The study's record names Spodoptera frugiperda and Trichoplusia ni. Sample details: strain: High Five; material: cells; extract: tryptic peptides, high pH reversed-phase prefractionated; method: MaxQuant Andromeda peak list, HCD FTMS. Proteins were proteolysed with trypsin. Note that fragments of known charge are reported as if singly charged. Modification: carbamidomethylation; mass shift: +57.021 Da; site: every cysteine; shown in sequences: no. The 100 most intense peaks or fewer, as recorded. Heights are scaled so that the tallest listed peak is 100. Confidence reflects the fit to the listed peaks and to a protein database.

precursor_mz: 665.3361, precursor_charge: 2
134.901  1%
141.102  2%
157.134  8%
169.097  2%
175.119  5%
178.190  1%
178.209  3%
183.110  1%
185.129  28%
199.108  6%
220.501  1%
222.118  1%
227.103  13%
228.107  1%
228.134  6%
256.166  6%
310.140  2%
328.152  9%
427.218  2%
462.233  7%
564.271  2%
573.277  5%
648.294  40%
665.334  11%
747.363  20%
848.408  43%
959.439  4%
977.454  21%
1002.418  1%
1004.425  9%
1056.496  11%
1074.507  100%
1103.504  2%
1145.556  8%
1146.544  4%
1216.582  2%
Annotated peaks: 175.119 -> y1 +R | 462.233 -> y4 +SAE | 648.294 -> y6 +GE | 747.363 -> y7 +V | 848.408 -> y8 +T | 977.454 -> y9 +E | 1074.507 -> y10 +P | 573.277 -> y11(2+) +A | 1216.582 -> y12 +A | 185.129 -> b2 +LA | 256.166 -> b3 +A | 959.439 -> y9-18 | 1056.496 -> y10-18 | 564.271 -> y11-18(2+) | 157.134 -> a2 | 665.334 -> precursor(2+) | 141.102 -> AP-28 internal | 169.097 -> AP internal | 199.108 -> PE-28 internal | 227.103 -> PE internal | 310.140 -> PET-18 internal | 328.152 -> PET internal | 427.218 -> PETV internal | 228.107 -> PE internal M+1
Rank 1: LAAPETVGESAER
Estimated confidence: 99%
Elemental formula: C55H92N16O22; Bonds covered: 9 of 12; Precursor neutral mass: 1328.658 Da